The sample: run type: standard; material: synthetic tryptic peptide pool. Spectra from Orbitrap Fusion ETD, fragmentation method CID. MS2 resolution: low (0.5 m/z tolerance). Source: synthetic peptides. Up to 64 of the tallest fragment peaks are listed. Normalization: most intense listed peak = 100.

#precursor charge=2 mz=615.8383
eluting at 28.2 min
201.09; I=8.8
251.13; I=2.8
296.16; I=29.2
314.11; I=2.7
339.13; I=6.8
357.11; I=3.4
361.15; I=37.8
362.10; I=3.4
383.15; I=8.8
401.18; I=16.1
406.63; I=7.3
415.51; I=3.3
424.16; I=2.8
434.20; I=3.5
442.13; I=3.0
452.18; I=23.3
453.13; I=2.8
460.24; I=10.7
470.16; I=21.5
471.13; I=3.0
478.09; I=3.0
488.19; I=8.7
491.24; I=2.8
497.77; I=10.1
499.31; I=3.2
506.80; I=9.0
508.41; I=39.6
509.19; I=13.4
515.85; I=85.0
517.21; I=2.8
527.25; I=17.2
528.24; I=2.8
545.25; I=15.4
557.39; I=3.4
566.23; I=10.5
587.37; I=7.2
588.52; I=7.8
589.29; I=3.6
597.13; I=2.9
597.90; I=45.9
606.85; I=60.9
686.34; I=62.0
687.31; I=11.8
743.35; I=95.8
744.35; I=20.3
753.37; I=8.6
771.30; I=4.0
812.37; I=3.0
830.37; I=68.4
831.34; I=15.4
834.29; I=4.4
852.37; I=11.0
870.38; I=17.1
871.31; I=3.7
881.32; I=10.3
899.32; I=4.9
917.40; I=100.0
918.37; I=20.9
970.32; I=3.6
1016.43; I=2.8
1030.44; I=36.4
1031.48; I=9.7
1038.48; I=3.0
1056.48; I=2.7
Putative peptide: VTISSGPEVSVR
How sure: 99%
Mods: none
Molecular formula: C52H91N15O19
Theoretical neutral mass: 1229.6616 Da
Precursor mass error: +0.4 ppm
Intensity explained: 80%
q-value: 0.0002
Stretches of unproven order: S10-V11
Identified fragments: b2 201.09, b3-H2O 296.16, b3 314.11, y3 361.15, y3 isotope 362.10, b4-H2O 383.15, b4 401.18, y4-H2O 442.13, y4 460.24, b5-H2O 470.16, b5-H2O isotope 471.13, b5 488.19, y10-H2O 2+ 506.80, y10 2+ 515.85, a6 517.21, b6-H2O 527.25, b6-H2O isotope 528.24, b6 545.25, y11 2+ 566.23, y5 589.29, precursor-H2O 2+ 606.85, y6 686.34, y6 isotope 687.31, y7 743.35, y7 isotope 744.35, b8-H2O 753.37, b8 771.30, y8-H2O 812.37, y8 830.37, y8 isotope 831.34, b9-H2O 852.37, b9 870.38, b9 isotope 871.31, y9-H2O 899.32, y9 917.40, y9 isotope 918.37, y10 1030.44, y10 isotope 1031.48, b11-H2O 1038.48, b11 1056.48